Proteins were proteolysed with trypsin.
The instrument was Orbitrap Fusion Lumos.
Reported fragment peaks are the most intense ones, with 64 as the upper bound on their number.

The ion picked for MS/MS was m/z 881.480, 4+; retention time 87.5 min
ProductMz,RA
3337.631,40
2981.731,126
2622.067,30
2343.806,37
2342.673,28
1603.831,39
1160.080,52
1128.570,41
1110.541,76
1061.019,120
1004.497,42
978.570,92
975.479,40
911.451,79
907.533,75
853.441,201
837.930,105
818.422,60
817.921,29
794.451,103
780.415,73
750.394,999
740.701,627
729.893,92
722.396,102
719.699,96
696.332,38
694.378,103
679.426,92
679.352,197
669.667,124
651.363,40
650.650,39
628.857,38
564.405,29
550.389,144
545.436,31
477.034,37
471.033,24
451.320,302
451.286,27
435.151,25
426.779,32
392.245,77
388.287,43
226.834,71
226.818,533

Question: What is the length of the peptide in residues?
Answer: 24 residues in total.

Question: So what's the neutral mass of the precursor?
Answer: Evaluating 4 × (m/z − 1.00728) gives 3521.891 Da.

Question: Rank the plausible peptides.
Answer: (+304.21)-DK(+304.21)PSYGMATDM(+15.99)QGNVVLLALDEVK(+304.21)
Est. probability: 99%

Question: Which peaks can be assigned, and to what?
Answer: {"a1": 392.25, "b2^2": 426.78, "internal ATDM(+15.99)": 435.15, "y1": 451.32, "y2": 550.39, "b6^2": 628.86, "y3": 679.43, "b7^2": 694.38, "b8^2": 729.89, "b9^2": 780.42, "y4": 794.45, "b10^2": 837.93, "y5": 907.53, "b11^2": 911.45, "b12^2": 975.48, "y6": 978.57, "b14^2": 1061.02, "b15^2": 1110.54, "b16^2": 1160.08}